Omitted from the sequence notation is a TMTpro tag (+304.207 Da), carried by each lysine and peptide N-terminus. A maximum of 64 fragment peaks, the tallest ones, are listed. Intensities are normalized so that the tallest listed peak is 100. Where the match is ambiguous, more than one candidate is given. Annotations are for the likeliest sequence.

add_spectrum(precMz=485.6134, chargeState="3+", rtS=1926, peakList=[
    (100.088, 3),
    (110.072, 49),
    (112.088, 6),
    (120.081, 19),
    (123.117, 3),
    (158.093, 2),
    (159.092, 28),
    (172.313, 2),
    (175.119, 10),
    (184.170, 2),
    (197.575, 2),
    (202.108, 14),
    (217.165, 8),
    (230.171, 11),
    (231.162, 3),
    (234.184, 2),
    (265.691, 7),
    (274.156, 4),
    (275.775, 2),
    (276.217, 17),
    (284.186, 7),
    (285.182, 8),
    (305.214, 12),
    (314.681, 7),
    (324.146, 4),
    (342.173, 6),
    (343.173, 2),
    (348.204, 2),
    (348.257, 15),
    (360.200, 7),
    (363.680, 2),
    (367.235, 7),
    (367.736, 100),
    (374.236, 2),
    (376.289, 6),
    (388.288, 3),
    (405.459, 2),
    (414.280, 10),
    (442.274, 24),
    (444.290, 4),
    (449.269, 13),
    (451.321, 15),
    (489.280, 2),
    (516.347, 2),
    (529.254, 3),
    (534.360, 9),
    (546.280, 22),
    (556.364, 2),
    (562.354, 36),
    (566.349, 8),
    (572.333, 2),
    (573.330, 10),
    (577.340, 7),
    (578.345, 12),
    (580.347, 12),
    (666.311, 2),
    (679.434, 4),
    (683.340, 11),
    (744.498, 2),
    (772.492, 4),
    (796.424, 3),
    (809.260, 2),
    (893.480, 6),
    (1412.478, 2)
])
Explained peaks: y1 (175.119), y3 (360.200), y4 (546.280), y5 (683.340), y5²⁺ (342.173), y6 (796.424), y7 (893.480), b2 (449.269), b3 (562.354), b5 (772.492), y1-NH3 (158.093), y3-NH3 (343.173), y4-NH3 (529.254), y5-NH3 (666.311), a3 (534.360), a5 (744.498), internal PLH (348.204), imm H (110.072), imm R-NH3 (112.088), imm W (159.092), intact tag (305.214)
Top hit: GSLPLHWANR
Match confidence: 99%
Theoretical neutral mass: 1453.8115 Da; Backbone bonds with an ion: 7 of 9; Protein: Nucleolar protein 14 (Nop14, Q8R3N1); Taxon: Mus musculus; Neutral mass: 1453.818 Da

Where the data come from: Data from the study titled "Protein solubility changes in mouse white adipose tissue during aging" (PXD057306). The sample derives from Mus musculus. Conditions of this sample: run type: fraction series; material: white adipose tissue; fraction: basic pH reverse phase fraction 40. Protein cleavage by trypsin. Fragmentation: HCD; instrument: Q Exactive HF.